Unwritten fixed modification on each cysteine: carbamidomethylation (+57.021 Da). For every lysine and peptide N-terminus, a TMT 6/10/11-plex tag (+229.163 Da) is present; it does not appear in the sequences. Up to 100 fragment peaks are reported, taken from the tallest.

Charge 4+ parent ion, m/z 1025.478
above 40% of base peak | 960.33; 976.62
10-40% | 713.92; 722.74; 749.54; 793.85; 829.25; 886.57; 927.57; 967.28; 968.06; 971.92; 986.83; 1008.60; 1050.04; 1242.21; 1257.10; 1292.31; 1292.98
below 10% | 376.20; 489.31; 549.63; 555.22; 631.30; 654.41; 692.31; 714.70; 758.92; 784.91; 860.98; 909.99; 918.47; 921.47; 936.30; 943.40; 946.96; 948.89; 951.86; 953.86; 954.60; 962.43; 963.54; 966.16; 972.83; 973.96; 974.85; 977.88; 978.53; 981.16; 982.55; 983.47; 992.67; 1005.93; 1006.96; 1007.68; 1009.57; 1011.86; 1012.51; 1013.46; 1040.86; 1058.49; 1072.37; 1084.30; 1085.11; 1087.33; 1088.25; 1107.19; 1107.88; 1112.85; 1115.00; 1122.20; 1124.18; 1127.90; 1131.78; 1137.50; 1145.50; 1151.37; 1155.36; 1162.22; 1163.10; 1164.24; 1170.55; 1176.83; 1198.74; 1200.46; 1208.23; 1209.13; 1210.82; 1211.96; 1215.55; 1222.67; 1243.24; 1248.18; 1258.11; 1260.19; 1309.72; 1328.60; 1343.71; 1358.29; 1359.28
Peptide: LNAQTEISEQTAAGELDGGNDVS[Phospho]DLHSSEETNTK
Chance of being right: 50%
Other possibilities: LNAQTEISEQTAAGELDGGNDVSDLHSS[Phospho]EETNTK, probability 15%; LNAQTEISEQTAAGELDGGNDVSDLHSSEETNT[Phospho]K, probability 15%; LNAQTEISEQTAAGELDGGNDVSDLHS[Phospho]SEETNTK, probability 15%
The doubt is over which residue is modified.
Source protein: Telomere-associated protein RIF1 (RIF1, Q5UIP0); Location: 1984-2017; Taxon: Homo sapiens
Annotation for the first candidate: 376.20 = y1, 692.31 = y4, 886.57 = b6, 1050.04 = y17^2+, 1107.88 = y18^2+, 1164.24 = y19^2+, 1208.23 = y21-H3PO4^2+, 1215.55 = b9, 1257.10 = y21^2+ or b23-H3PO4^2+, 1292.98 = y22^2+, 1343.71 = b10

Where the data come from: Organism: Homo sapiens. Sample details: strain: HEK293T; material: cells; extract: phosphopeptide enrichment (Fe-NTA); fraction: 3. enzyme=trypsin. Acquisition: CID on Orbitrap Fusion Lumos. Fragments were measured at unit resolution, so match them within 0.5 m/z.